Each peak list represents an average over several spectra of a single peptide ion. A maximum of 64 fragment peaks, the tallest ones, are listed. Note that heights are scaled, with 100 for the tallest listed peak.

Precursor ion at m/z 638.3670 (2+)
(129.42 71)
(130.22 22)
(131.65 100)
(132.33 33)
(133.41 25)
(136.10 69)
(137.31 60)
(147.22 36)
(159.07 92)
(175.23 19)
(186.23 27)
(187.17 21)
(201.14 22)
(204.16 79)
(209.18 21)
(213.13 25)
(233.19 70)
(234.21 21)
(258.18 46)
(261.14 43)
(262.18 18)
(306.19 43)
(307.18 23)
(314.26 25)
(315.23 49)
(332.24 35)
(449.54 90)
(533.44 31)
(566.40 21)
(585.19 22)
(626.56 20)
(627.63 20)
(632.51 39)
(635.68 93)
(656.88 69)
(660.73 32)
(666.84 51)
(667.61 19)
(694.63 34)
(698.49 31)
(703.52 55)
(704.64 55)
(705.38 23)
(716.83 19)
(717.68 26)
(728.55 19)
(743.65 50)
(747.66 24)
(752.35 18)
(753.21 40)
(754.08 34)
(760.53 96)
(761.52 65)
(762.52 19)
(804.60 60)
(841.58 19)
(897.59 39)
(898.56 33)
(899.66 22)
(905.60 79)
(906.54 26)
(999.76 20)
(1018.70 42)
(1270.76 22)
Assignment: SAVLTTAVALSSR [almost certain, 99%]
Modifications: none
Share of listed intensity explained: 21%
Cleavages seen: 8 of 12
Ions assigned:
b(2)	159.07
y(9)	905.60
y(8)	804.60
y(7)	703.52
b(8)	743.65
b(3)	258.18
y(10)	1018.70
y(6)	632.51
y(5)	533.44
y(9) isotope	906.54
y(1)	175.23

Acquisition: The sample comes from Zea mays. Fragmentation mode: HCD. Low-resolution MS/MS; allow 0.5 m/z on fragment masses.